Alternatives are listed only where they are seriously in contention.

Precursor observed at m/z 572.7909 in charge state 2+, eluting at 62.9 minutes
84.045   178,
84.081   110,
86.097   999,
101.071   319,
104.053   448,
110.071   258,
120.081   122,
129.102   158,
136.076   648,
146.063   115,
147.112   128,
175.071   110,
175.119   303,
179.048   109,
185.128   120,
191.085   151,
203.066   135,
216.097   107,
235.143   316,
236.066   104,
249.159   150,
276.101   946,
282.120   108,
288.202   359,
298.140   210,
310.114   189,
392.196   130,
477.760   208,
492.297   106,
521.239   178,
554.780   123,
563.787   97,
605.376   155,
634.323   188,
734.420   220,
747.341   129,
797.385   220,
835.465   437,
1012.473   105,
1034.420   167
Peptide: DH(+57.02)TEIVFAR
Reliability: 0.60
Next best: (+57.02)-DHTEIVFAR 0.10
Observed mass: 1143.567 Da
Fragment annotation, assuming the first:
84.045   178 [E-H2O immonium],
84.081   110 [unassigned],
86.097   999 [L/I immonium],
101.071   319 [unassigned],
104.053   448 [unassigned],
110.071   258 [H immonium],
120.081   122 [F immonium],
129.102   158 [unassigned],
136.076   648 [unassigned],
146.063   115 [unassigned],
147.112   128 [unassigned],
175.071   110 [unassigned],
175.119   303 [y1+],
179.048   109 [unassigned],
185.128   120 [unassigned],
191.085   151 [unassigned],
203.066   135 [unassigned],
216.097   107 [unassigned],
235.143   316 [unassigned],
236.066   104 [unassigned],
249.159   150 [unassigned],
276.101   946 [unassigned],
282.120   108 [a2+],
288.202   359 [unassigned],
298.140   210 [unassigned],
310.114   189 [b2+],
392.196   130 [unassigned],
477.760   208 [unassigned],
492.297   106 [y4+],
521.239   178 [unassigned],
554.780   123 [unassigned],
563.787   97 [precursor-H2O++],
605.376   155 [y5+],
634.323   188 [unassigned],
734.420   220 [y6+],
747.341   129 [unassigned],
797.385   220 [unassigned],
835.465   437 [y7+],
1012.473   105 [unassigned],
1034.420   167 [unassigned]

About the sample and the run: Taxonomy: Mus musculus. The proteins had been digested by trypsin. Acquired on Q Exactive Plus with HCD.